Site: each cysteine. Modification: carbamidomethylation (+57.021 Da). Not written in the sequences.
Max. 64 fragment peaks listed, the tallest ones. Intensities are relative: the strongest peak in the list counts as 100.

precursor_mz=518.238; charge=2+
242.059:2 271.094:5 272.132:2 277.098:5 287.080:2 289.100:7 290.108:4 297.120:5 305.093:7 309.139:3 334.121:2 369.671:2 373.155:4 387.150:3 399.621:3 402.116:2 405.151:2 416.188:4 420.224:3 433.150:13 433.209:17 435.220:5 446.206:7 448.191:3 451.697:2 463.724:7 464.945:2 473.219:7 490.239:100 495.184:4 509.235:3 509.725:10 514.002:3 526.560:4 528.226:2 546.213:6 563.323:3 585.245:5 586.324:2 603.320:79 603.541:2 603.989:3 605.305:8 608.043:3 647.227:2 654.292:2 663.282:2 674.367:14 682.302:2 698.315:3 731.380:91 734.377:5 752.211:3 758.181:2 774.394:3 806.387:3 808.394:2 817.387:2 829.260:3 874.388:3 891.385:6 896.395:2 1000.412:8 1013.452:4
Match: SGCGAIGGSNR
Assignment confidence: confident, 99%
Other candidates: -
PTMs: only the fixed ones
Formula: C38H66N16O16S
Monoisotopic mass: 1034.4563 Da
Matched intensity: 70%
Bonds covered: 6 of 10
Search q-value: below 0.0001
Taxon: Flavobacterium johnsoniae
Precursor neutral mass: 1034.461 Da
Peak labels: 272.132 = y2-NH3+, 277.098 = a3+, 287.080 = b3-H2O+, 305.093 = b3+, 416.188 = y4-NH3+, 433.150 = b5+, 433.209 = y4+, 446.206 = y9++, 473.219 = y5-NH3+, 490.239 = y5+, 509.235 = precursor-H2O++, 509.725 = precursor-NH3++, 528.226 = b6-H2O+, 585.245 = b7-H2O+, 603.320 = y6+, 674.367 = y7+, 731.380 = y8+, 874.388 = y9-NH3+

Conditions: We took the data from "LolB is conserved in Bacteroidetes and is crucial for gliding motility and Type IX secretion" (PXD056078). The sample analysed here came from Flavobacterium johnsoniae. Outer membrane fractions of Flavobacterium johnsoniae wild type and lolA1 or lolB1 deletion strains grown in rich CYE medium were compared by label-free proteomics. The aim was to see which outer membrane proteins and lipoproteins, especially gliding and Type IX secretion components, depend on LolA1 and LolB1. The digestion used trypsin. The peptides were measured on timsTOF Pro.